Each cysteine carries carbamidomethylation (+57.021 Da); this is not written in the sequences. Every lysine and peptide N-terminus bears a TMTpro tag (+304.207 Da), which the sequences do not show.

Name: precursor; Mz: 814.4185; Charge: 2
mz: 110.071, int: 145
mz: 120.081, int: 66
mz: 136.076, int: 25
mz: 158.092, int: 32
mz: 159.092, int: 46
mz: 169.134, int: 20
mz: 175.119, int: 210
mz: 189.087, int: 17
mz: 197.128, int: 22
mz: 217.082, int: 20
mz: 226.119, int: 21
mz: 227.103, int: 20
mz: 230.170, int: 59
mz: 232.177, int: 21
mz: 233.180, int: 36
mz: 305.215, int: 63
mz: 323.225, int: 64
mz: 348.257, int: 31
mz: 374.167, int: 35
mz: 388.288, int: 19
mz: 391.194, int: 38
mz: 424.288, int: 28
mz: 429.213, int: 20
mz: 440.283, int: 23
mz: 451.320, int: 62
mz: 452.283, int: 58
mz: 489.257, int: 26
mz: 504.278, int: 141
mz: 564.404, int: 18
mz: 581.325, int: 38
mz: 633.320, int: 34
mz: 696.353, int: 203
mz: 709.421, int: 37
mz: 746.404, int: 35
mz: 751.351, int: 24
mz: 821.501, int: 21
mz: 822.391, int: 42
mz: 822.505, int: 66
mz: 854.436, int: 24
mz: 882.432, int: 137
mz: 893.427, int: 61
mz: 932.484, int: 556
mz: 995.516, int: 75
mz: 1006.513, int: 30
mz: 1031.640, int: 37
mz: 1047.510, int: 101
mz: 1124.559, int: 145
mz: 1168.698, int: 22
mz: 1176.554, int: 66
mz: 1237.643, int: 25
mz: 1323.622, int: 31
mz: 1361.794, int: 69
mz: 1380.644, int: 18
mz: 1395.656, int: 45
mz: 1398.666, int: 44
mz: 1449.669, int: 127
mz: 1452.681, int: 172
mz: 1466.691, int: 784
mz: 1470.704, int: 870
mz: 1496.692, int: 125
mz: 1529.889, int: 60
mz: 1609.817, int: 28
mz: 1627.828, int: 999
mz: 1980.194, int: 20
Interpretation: FEDWLEISER, very high, 99%
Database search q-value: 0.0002
Interpreted peaks: 120.08 -> immonium F, 158.09 -> y1-NH3, 159.09 -> immonium W, 175.12 -> y1, 305.22 -> whole tag, 374.17 -> y3-NH3, 391.19 -> y3, 424.29 -> a1, 429.21 -> int. WLE, 452.28 -> b1, 504.28 -> y4, 581.33 -> b2, 633.32 -> y5, 696.35 -> b3, 746.40 -> y6, 854.44 -> a4, 882.43 -> b4, 932.48 -> y7, 995.52 -> b5, 1047.51 -> y8, 1124.56 -> b6, 1176.55 -> y9, 1237.64 -> b7, 1627.83 -> precursor

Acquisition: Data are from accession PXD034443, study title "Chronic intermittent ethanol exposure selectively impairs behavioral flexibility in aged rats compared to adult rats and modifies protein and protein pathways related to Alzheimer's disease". Sample origin: Rattus norvegicus. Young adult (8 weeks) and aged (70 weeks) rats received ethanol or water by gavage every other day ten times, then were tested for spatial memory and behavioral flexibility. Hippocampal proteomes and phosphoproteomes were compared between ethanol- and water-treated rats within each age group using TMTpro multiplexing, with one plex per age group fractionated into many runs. Sample conditions: material: hippocampus; time: aged (70 weeks old at start); tmt mix: ethanol gavage and water gavage rats; fraction: 21. Peptides were generated by digestion with trypsin. For these measurements the instrument was Q Exactive HF.